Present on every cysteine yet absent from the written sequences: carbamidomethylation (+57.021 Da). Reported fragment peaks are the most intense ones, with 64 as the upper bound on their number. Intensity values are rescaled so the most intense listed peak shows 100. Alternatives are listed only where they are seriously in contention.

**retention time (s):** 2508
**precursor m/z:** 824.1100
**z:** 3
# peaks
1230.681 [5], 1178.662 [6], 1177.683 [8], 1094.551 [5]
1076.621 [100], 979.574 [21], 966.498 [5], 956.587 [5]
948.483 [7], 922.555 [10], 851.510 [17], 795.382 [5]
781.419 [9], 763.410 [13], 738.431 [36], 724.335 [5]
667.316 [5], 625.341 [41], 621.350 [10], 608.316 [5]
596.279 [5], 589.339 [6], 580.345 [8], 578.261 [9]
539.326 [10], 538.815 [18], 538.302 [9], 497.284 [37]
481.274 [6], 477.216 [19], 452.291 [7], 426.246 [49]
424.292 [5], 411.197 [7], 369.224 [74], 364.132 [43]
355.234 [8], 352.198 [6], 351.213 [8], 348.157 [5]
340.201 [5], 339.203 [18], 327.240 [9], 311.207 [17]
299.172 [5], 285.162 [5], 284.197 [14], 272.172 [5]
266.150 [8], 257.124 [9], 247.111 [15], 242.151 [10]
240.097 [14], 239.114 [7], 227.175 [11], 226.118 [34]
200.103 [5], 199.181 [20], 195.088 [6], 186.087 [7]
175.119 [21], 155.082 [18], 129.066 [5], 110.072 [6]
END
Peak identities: 129.066 internal GA, 155.082 internal GP, 175.119 y1, 186.087 internal GQ, 199.181 a2, 200.103 internal QA, 226.118 internal PGA, 227.175 b2, 242.151 internal LQ, 257.124 internal QQ, 272.172 y2, 284.197 b3, 299.172 internal LGAG, 327.240 a4, 339.203 internal PGAL, 351.213 y3-H2O, 352.198 y3-NH3, 355.234 b4, 369.224 y3, 411.197 internal PGAGQ, 426.246 y4, 452.291 internal PGALL, 481.274 b6-H2O, 497.284 y5, 538.302 b7-H2O, 538.815 y11(2+), 580.345 internal PGALLQ, 589.339 y12(2+), 608.316 y6-NH3, 625.341 y6, 738.431 y7, 763.410 b10-H2O, 781.419 b10, 851.510 y8, 922.555 y9, 948.483 b12-H2O, 966.498 b12, 979.574 y10, 1076.621 y11, 1094.551 b13
Proposed sequence: LLGAGSGPGAGQQQATPGALLQAGPPR
Confidence in the match: 0.99
Could also be: -
Mods: none | Monoisotopic mass: 2469.3088 Da | Precursor error: -0.3 ppm | Intensity explained: 75% | Cleavages seen: 18 of 26 | Source protein: U5 small nuclear ribonucleoprotein 40 kDa protein (SNRNP40, Q96DI7) | Measured neutral mass: 2469.308 Da

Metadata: Material from Homo sapiens was analysed. The technique used to fragment the peptides was HCD.